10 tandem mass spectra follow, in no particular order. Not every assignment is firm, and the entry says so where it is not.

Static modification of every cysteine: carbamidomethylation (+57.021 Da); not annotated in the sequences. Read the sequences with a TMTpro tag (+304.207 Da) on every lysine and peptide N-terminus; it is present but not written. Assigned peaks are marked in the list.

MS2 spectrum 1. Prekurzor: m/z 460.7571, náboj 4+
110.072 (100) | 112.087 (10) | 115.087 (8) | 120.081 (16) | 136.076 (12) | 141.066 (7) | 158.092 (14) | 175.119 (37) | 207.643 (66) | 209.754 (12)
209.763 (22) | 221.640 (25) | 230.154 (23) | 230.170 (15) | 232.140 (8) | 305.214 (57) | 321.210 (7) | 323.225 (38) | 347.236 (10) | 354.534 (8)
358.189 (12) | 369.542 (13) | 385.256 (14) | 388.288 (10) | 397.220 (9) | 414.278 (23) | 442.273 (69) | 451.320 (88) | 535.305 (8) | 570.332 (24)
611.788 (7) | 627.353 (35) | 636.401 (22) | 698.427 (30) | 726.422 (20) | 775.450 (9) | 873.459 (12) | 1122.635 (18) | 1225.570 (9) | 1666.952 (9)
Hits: unassigned
Neutral mass: 1838.999 Da

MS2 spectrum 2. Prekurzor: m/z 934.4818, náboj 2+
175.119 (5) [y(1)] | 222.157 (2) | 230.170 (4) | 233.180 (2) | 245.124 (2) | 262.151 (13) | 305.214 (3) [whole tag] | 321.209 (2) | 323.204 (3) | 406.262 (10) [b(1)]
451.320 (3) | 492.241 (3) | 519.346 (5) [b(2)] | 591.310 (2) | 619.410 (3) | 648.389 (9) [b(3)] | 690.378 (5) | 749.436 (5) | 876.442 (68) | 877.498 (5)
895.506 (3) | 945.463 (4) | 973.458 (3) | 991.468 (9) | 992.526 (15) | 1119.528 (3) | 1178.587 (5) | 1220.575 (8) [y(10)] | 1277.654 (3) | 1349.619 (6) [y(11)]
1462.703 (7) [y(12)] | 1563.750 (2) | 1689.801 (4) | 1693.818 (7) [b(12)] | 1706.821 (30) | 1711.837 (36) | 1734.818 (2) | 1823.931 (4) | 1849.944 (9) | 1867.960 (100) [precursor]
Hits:
- TIEVFDPDANTWR, probability 0.45
- other, probability 0.55
Neutral mass: 1866.949 Da

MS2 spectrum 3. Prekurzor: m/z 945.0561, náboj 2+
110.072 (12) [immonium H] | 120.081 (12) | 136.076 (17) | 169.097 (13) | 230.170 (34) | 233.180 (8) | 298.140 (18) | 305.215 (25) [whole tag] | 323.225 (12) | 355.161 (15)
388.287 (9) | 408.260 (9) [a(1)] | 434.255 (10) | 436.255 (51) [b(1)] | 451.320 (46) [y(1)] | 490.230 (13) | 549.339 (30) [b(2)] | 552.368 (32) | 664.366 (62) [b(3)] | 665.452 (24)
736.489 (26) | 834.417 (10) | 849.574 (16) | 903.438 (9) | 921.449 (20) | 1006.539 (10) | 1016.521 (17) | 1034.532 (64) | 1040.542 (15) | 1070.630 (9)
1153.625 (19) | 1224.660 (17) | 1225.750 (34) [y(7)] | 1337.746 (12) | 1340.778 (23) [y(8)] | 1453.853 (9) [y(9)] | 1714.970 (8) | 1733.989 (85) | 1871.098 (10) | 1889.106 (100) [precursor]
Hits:
- MIDDRHIPRK, probability 0.50
- other, probability 0.50
Neutral mass: 1888.098 Da

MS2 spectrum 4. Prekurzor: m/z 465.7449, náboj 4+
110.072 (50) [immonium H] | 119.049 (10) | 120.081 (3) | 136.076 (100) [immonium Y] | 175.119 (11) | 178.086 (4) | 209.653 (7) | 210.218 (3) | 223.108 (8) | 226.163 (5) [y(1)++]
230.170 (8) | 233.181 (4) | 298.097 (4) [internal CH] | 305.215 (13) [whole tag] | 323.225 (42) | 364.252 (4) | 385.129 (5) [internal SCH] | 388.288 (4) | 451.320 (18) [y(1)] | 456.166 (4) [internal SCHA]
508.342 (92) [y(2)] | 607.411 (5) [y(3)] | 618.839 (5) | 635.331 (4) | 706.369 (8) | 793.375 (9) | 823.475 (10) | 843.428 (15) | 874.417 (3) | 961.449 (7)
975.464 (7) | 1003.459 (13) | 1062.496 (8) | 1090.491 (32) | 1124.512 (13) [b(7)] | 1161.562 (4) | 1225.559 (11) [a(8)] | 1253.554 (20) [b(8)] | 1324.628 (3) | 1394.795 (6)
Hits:
- YSCHASNEVGK, probability 0.55
- other, probability 0.45
Neutral mass: 1858.950 Da

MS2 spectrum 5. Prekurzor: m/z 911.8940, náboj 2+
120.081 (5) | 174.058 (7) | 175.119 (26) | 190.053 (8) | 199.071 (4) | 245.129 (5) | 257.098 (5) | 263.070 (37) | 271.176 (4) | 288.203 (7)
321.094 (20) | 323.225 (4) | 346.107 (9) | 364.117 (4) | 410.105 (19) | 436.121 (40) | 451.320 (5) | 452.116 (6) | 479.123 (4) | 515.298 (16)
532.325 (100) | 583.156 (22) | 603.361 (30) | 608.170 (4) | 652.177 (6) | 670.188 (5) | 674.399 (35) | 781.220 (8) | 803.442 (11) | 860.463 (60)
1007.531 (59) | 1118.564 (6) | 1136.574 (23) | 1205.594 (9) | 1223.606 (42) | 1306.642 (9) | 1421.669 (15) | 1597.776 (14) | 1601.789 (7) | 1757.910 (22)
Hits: unknown
Neutral mass: 1821.773 Da

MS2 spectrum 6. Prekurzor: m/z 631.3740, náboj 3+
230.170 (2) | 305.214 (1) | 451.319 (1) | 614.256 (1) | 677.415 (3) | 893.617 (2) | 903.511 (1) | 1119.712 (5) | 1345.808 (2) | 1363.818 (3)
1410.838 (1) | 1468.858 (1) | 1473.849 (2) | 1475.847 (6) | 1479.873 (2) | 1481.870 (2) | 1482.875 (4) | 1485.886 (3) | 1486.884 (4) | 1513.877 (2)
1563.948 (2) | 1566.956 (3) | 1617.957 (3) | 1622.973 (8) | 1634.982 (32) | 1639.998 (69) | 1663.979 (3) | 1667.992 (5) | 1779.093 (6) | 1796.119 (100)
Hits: no peptide assigned
Neutral mass: 1891.100 Da

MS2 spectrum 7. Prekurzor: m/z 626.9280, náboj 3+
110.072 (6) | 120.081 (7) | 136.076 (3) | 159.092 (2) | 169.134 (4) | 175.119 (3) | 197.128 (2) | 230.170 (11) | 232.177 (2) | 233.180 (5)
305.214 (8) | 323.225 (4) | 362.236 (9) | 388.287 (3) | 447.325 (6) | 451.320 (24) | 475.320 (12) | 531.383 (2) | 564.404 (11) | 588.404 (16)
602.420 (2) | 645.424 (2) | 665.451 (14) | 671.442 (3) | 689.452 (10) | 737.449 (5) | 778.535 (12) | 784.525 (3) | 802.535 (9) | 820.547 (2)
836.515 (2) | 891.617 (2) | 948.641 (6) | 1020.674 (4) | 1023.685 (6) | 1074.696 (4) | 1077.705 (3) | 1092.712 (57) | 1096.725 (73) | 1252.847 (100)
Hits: no peptide assigned
Neutral mass: 1877.762 Da

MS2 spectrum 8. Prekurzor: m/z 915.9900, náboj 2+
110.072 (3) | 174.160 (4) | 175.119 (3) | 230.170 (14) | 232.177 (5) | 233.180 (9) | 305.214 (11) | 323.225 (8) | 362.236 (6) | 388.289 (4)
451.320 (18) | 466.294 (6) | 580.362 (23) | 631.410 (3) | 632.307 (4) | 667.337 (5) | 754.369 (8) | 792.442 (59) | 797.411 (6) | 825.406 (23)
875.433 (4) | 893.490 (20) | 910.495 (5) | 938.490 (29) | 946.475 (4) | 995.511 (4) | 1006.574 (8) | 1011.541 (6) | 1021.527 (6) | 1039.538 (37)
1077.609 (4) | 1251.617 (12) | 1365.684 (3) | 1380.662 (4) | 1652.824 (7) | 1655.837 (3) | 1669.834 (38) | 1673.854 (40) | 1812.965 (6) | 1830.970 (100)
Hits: none found
Neutral mass: 1829.965 Da

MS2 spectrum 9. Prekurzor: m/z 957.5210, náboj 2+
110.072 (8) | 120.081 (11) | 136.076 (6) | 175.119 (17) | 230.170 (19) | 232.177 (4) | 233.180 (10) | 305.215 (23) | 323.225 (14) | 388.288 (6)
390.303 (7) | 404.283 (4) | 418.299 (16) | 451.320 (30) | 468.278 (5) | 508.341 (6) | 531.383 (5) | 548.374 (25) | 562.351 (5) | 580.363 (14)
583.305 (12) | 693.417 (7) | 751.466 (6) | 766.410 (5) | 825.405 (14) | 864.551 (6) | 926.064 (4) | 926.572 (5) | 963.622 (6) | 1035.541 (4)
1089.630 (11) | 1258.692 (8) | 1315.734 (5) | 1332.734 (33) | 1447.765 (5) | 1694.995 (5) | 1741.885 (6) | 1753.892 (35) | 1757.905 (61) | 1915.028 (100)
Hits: unassigned
Neutral mass: 1913.027 Da

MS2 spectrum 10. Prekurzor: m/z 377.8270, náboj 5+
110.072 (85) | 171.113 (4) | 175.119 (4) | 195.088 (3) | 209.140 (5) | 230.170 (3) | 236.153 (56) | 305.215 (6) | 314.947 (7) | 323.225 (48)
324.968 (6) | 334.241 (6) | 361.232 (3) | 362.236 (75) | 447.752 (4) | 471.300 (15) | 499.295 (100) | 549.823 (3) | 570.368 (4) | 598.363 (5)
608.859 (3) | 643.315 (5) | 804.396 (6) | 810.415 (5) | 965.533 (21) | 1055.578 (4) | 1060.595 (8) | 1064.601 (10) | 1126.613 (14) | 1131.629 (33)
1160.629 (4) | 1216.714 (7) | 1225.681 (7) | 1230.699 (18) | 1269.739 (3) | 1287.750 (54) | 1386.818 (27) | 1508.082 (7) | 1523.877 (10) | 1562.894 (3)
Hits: unassigned
Neutral mass: 1884.099 Da

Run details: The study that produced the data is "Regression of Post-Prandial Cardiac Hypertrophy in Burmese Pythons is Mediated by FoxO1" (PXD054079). The sample derives from Python bivittatus. Protease: trypsin. Mass spectrometer: Q Exactive HF-X. The software merged each recognised isotope cluster into one peak at charge 1.